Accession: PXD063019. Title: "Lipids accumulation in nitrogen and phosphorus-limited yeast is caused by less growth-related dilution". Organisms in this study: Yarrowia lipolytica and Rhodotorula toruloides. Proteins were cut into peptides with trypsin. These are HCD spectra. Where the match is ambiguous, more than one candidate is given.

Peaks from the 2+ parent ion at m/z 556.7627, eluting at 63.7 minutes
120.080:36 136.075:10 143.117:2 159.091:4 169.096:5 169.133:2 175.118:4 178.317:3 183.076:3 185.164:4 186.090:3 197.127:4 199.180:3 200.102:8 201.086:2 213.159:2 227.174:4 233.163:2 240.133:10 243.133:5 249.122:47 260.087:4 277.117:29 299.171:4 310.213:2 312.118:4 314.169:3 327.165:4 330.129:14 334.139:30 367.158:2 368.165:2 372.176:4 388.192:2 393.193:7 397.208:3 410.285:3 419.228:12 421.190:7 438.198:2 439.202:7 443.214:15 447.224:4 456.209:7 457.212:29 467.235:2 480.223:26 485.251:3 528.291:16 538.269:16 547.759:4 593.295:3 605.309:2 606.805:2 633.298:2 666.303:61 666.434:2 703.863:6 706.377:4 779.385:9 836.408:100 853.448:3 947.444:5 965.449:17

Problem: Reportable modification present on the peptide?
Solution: Negative.

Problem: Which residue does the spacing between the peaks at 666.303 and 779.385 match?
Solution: For a gap of 113.082, the match is leucine or isoleucine (L/I), with residue mass 113.084.

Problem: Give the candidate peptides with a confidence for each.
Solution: {"FEGLWSSMR": "99%"}

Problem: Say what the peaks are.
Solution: 120.080 is F immonium, 159.091 is W immonium, 175.118 is y1, 249.122 is a2, 277.117 is b2, 334.139 is b3, 393.193 is y3, 419.228 is a4, 447.224 is b4, 480.223 is y4, 547.759 is p-H2O++, 605.309 is a5, 633.298 is b5, 666.303 is y5, 779.385 is y6, 836.408 is y7, 947.444 is y8-H2O, 965.449 is y8

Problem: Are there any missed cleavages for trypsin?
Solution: No missed cleavages.